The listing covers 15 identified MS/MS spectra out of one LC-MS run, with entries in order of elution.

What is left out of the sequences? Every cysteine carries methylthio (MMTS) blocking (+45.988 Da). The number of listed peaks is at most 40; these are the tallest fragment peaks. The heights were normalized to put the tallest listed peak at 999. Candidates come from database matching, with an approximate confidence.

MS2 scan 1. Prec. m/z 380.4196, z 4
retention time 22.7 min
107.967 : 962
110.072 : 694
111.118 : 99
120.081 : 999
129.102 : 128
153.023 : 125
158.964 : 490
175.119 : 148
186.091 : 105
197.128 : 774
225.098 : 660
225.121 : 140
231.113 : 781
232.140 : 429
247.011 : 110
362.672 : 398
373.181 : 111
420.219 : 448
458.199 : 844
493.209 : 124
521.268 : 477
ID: EFSHSGESHTGSTR, probability 0.90
PTMs: none
Monoisotopic mass: 1517.6495 Da
Backbone bonds with an ion: 4 of 13
Annotated peaks: 175.119 = y1+, 420.219 = y4+, 521.268 = y5+, 373.181 = y7++, 110.072 = H immonium, 120.081 = F immonium

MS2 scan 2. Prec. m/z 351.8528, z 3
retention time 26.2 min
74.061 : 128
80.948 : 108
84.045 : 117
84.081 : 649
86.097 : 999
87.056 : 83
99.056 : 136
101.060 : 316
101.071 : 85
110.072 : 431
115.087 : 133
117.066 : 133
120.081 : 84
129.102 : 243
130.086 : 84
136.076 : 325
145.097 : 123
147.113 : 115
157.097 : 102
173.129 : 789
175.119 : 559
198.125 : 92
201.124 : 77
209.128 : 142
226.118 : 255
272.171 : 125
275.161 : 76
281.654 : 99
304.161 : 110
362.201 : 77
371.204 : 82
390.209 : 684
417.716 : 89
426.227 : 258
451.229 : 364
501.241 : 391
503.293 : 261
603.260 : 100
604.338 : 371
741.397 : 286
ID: SPQHTLSQR, probability 0.99
PTMs: none
Monoisotopic mass: 1052.5363 Da
Backbone bonds with an ion: 5 of 8
Annotated peaks: 175.119 = y1+, 390.209 = y3+, 503.293 = y4+, 604.338 = y5+, 741.397 = y6+, 371.204 = y6++, 362.201 = y6-H2O++, 426.227 = y7-H2O++, 157.097 = a2+, 173.129 = int(LS-CO), 198.125 = int(PQ-CO), 201.124 = int(LS), 226.118 = int(PQ), 74.061 = T immonium, 84.045 = Q-NH3 immonium, 86.097 = L/I immonium, 101.071 = Q immonium, 110.072 = H immonium

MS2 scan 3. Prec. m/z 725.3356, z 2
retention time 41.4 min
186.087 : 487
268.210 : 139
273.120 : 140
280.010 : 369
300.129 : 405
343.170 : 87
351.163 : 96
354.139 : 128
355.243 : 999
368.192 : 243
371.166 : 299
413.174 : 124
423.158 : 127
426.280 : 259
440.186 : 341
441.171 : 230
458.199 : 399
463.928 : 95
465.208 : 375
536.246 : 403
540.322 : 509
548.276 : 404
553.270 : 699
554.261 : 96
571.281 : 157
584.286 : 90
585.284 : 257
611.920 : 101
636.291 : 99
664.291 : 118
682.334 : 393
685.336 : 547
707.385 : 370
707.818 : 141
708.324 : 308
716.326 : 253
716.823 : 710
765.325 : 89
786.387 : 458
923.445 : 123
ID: (-17.03)-QLGMNHTHSAQSR, probability 0.90
PTMs: cyclisation to pyroglutamate on the N-terminus
Monoisotopic mass: 1448.6579 Da
Backbone bonds with an ion: 4 of 12
Annotated peaks: 548.276 = y5+, 685.336 = y6+, 343.170 = y6++, 786.387 = y7+, 923.445 = y8+, 664.291 = b6+, 765.325 = b7+, 636.291 = a6+, 716.326 = precursor-H2O++, 716.823 = precursor-NH3++

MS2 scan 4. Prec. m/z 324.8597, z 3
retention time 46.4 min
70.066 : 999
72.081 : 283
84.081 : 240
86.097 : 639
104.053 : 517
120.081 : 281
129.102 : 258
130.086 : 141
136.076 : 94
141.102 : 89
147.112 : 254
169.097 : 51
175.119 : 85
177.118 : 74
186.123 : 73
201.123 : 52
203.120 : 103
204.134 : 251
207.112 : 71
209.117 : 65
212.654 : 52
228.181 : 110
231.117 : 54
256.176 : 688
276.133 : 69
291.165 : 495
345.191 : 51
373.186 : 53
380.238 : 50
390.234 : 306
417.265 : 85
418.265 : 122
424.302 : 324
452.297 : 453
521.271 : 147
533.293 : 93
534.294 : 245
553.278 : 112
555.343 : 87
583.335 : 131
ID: RVPVMVSGK, probability 0.99
PTMs: none
Monoisotopic mass: 971.5586 Da
Backbone bonds with an ion: 7 of 8
Annotated peaks: 147.112 = y1+, 204.134 = y2+, 291.165 = y3+, 390.234 = y4+, 521.271 = y5+, 256.176 = b2+, 177.118 = b3++, 452.297 = b4+, 583.335 = b5+, 129.102 = y1-H2O+, 130.086 = y1-NH3+, 186.123 = y2-H2O+, 120.081 = b2-NH3++, 228.181 = a2+, 424.302 = a4+, 555.343 = a5+, 203.120 = int(VM-CO), 231.117 = int(VM), 70.066 = P immonium, 72.081 = V immonium, 84.081 = K-NH3 immonium, 104.053 = M immonium

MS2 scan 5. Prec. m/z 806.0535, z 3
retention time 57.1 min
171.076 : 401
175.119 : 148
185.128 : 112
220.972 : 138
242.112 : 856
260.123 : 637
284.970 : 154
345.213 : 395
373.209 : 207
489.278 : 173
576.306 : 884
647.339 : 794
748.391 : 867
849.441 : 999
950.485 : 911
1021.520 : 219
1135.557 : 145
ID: TSAITTESTNSSTNATTTASTNVR, probability 0.90
PTMs: none
Monoisotopic mass: 2415.1361 Da
Backbone bonds with an ion: 11 of 23
Annotated peaks: 175.119 = y1+, 489.278 = y4+, 576.306 = y5+, 647.339 = y6+, 748.391 = y7+, 849.441 = y8+, 950.485 = y9+, 1021.520 = y10+, 1135.557 = y11+, 260.123 = b3+, 373.209 = b4+, 171.076 = b2-H2O+, 242.112 = b3-H2O+, 345.213 = a4+, 185.128 = int(AI)

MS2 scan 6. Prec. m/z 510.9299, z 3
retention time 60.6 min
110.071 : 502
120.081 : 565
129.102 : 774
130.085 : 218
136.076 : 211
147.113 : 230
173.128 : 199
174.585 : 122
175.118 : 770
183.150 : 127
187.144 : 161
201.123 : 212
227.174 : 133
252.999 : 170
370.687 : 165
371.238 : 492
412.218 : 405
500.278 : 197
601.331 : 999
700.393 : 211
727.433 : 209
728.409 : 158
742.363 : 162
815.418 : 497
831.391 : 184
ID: GKESNSLDVTEPVR, probability 0.90
PTMs: none
Monoisotopic mass: 1529.7686 Da
Backbone bonds with an ion: 6 of 13
Annotated peaks: 175.118 = y1+, 371.238 = y3+, 500.278 = y4+, 601.331 = y5+, 700.393 = y6+, 815.418 = y7+, 831.391 = b8+, 173.128 = int(SL-CO), 201.123 = int(SL)

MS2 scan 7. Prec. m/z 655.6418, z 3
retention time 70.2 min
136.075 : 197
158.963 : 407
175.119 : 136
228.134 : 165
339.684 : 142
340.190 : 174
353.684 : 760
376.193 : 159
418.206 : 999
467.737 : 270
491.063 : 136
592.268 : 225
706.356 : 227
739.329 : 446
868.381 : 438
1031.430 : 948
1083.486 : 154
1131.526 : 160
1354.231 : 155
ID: LRDSPHEVYEFTDNSR, probability 0.99
PTMs: none
Monoisotopic mass: 1963.9024 Da
Backbone bonds with an ion: 8 of 15
Annotated peaks: 175.119 = y1+, 376.193 = y3+, 592.268 = y5+, 739.329 = y6+, 868.381 = y7+, 1031.430 = y8+, 706.356 = b6+, 353.684 = b6++, 418.206 = b7++, 467.737 = b8++, 136.075 = Y immonium

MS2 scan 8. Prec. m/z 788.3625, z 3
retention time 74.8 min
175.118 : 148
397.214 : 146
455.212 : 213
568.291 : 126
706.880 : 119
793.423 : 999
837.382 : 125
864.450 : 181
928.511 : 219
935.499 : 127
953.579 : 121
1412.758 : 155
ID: EPYPDTTSSYSEAAAPEYTKR, probability 0.90
PTMs: none
Monoisotopic mass: 2362.0601 Da
Backbone bonds with an ion: 5 of 20
Annotated peaks: 175.118 = y1+, 793.423 = y6+, 397.214 = y6++, 864.450 = y7+, 935.499 = y8+, 568.291 = y10++

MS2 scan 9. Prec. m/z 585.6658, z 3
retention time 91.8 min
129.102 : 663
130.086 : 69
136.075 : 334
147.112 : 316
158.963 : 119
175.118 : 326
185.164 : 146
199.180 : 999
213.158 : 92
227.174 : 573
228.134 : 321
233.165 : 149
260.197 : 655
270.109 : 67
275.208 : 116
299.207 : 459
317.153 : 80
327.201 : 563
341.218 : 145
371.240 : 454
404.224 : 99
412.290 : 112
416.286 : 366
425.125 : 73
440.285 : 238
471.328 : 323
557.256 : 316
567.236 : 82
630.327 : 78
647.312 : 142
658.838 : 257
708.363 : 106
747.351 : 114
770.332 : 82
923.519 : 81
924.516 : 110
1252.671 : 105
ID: LIIVGGLNNM(+15.99)DQPVKK, probability 0.90
PTMs: oxidation on M10
Monoisotopic mass: 1753.9760 Da
Backbone bonds with an ion: 7 of 15
Annotated peaks: 147.112 = y1+, 275.208 = y2+, 471.328 = y4+, 630.327 = y11++, 658.838 = y12++, 708.363 = y13++, 227.174 = b2+, 129.102 = y1-H2O+, 130.086 = y1-NH3+, 199.180 = a2+, 228.134 = int(GGL), 327.201 = int(IVGG)

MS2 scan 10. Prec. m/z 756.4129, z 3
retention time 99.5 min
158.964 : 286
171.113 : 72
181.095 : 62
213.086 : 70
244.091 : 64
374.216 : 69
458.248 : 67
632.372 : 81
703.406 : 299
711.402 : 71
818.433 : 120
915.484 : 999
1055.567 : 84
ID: VASSSPLKPTSPTVPDASVASLR, probability 0.90
PTMs: none
Monoisotopic mass: 2266.2169 Da
Backbone bonds with an ion: 6 of 22
Annotated peaks: 632.372 = y6+, 703.406 = y7+, 818.433 = y8+, 915.484 = y9+, 458.248 = y9++, 171.113 = b2+, 1055.567 = b11+, 213.086 = int(PD)

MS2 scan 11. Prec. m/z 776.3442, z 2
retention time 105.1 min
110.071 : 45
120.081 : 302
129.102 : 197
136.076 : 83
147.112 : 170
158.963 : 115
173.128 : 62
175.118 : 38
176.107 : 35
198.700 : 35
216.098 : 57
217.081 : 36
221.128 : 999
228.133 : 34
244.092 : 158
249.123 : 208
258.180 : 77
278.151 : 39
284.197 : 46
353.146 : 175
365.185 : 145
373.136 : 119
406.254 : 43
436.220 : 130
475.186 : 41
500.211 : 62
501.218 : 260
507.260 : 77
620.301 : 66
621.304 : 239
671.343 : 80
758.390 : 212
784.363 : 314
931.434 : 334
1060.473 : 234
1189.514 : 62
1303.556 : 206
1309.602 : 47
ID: TFNEEFYNAASMK, probability 0.99
PTMs: none
Monoisotopic mass: 1550.6711 Da
Backbone bonds with an ion: 11 of 12
Annotated peaks: 147.112 = y1+, 278.151 = y2+, 365.185 = y3+, 436.220 = y4+, 507.260 = y5+, 621.304 = y6+, 784.363 = y7+, 931.434 = y8+, 1060.473 = y9+, 1189.514 = y10+, 1303.556 = y11+, 249.123 = b2+, 129.102 = y1-H2O+, 475.186 = b4-NH3+, 221.128 = a2+, 216.098 = int(NE-CO), 244.092 = int(NE), 373.136 = int(NEE), 120.081 = F immonium, 136.076 = Y immonium

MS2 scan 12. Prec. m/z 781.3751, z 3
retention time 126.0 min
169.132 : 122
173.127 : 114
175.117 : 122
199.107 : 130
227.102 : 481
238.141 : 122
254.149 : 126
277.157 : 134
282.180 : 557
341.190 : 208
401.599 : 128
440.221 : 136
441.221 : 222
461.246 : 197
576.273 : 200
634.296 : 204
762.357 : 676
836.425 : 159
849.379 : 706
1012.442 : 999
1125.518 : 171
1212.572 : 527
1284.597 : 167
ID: VSLVEAQAM(+15.99)NASIYSWDNATR, probability 0.90
PTMs: oxidation on M9
Monoisotopic mass: 2341.1009 Da
Backbone bonds with an ion: 8 of 20
Annotated peaks: 175.117 = y1+, 461.246 = y4+, 576.273 = y5+, 762.357 = y6+, 849.379 = y7+, 1012.442 = y8+, 1125.518 = y9+, 1212.572 = y10+, 282.180 = b3-H2O+

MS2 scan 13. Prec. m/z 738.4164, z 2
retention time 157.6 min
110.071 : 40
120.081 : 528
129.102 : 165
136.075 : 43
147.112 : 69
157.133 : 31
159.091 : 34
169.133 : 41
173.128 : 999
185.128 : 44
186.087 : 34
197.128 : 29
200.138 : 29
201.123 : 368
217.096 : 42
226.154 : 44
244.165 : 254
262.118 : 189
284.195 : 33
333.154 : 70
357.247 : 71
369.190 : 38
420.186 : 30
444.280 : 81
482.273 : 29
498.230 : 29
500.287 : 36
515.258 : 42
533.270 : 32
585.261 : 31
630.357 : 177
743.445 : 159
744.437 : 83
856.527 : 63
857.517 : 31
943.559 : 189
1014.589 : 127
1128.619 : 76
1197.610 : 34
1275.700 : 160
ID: TVFNASIIWSLPK, probability 0.99
PTMs: none
Monoisotopic mass: 1474.8184 Da
Backbone bonds with an ion: 11 of 12
Annotated peaks: 147.112 = y1+, 244.165 = y2+, 357.247 = y3+, 444.280 = y4+, 630.357 = y5+, 743.445 = y6+, 856.527 = y7+, 943.559 = y8+, 1014.589 = y9+, 1128.619 = y10+, 1275.700 = y11+, 201.123 = b2+, 533.270 = b5+, 129.102 = y1-H2O+, 226.154 = y2-H2O+, 515.258 = b5-H2O+, 173.128 = a2+, 186.087 = int(NA), 262.118 = int(FN), 333.154 = int(FNA), 420.186 = int(FNAS), 500.287 = int(SIIW), 120.081 = F immonium, 159.091 = W immonium

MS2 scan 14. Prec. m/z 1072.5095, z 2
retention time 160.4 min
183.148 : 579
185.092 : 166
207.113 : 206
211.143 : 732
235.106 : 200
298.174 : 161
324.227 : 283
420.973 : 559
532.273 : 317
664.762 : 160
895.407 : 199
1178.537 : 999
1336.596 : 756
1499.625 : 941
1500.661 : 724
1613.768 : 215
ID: SFSPIIYGTPWTQELCQK, probability 0.90
PTMs: only the fixed ones
Monoisotopic mass: 2143.0118 Da
Backbone bonds with an ion: 5 of 17
Annotated peaks: 895.407 = y7+, 1178.537 = y9+, 1336.596 = y11+, 235.106 = b2+, 532.273 = b5+, 207.113 = a2+, 298.174 = int(SPI), 324.227 = int(PII)

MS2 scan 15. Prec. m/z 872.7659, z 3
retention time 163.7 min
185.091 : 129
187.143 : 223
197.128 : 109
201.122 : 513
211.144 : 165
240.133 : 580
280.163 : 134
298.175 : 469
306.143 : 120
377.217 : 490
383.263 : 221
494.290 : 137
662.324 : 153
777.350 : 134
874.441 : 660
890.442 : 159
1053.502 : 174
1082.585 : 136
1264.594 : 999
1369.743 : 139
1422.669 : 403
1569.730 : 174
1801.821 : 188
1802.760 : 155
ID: VTGFPSLITMFSAPNYLDTYHNK, probability 0.90
PTMs: none
Monoisotopic mass: 2615.2730 Da
Backbone bonds with an ion: 9 of 22
Annotated peaks: 662.324 = y5+, 777.350 = y6+, 890.442 = y7+, 1053.502 = y8+, 1264.594 = y10+, 1422.669 = y12+, 1569.730 = y13+, 1801.821 = y15+, 201.122 = b2+, 240.133 = b3-H2O+, 185.091 = int(PS), 280.163 = int(PSL-H2O), 298.175 = int(PSL), 306.143 = int(TGF)

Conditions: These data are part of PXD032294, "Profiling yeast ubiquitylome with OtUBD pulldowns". Organism: Saccharomyces cerevisiae. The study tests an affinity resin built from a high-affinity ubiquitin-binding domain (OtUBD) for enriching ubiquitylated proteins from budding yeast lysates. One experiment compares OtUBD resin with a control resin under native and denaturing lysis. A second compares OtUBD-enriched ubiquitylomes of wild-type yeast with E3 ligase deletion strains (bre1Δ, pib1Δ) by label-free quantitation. The sample: material: whole cell lysate, affinity pulldown eluate; medium: YPD; time: mid-exponential phase. The enzyme used for digestion was trypsin. Data acquired on Q Exactive.